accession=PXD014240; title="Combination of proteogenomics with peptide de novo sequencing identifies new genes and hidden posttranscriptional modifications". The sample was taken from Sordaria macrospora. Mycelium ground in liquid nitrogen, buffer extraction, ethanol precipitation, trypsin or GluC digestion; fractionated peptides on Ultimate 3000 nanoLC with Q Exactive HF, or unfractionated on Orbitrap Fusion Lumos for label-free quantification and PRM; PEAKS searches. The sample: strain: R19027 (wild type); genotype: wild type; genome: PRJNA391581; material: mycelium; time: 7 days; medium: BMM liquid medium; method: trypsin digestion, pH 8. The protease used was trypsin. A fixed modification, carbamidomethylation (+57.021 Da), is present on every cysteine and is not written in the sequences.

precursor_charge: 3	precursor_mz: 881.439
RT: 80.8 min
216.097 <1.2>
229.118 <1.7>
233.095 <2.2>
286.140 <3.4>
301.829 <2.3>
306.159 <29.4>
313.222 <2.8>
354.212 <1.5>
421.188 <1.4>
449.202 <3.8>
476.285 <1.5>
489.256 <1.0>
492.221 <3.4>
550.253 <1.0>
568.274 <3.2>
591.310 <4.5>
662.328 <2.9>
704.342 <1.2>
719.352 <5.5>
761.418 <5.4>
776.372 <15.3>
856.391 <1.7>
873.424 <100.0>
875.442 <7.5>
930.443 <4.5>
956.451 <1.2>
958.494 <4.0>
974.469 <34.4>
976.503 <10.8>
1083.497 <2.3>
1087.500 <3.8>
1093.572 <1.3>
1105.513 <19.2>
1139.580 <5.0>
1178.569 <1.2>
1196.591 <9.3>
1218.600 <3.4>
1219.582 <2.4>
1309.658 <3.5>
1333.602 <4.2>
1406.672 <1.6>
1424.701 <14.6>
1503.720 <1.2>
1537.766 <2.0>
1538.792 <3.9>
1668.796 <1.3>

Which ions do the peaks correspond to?
216.097 [internal NT]; 229.118 [internal LD]; 233.095 [internal MT]; 286.140 [internal DGL]; 306.159 [y2]; 313.222 [b3]; 421.188 [y3]; 449.202 [internal IYDG]; 476.285 [b4]; 492.221 [y4]; 591.310 [b5]; 662.328 [y6]; 704.342 [b13-17^2]; 719.352 [y7]; 761.418 [b7]; 776.372 [y8]; 856.391 [y9-17]; 873.424 [y9]; 875.442 [prec-18^3]; 956.451 [y10-18]; 958.494 [b9-18]; 974.469 [y10]; 976.503 [b9]; 1087.500 [y11-18]; 1105.513 [y11]; 1139.580 [b10]; 1178.569 [b11-18]; 1196.591 [b11]; 1218.600 [y12]; 1309.658 [b12]; 1333.602 [y13]; 1406.672 [b13-18]; 1424.701 [b13]; 1503.720 [y15]; 1537.766 [b14]

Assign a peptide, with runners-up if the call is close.
KAIYDGLNTYGLDLMTPGGGIADMR
Estimated probability: 0.99
Lower-ranked matches: none

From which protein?
CCT-beta (SMACR_03648, A0A8S9A137), residues 419 to 443.

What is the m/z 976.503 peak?
The peak at m/z 976.503 belongs to b9, i.e. the first 9 residues (KAIYDGLNT), charge 1+.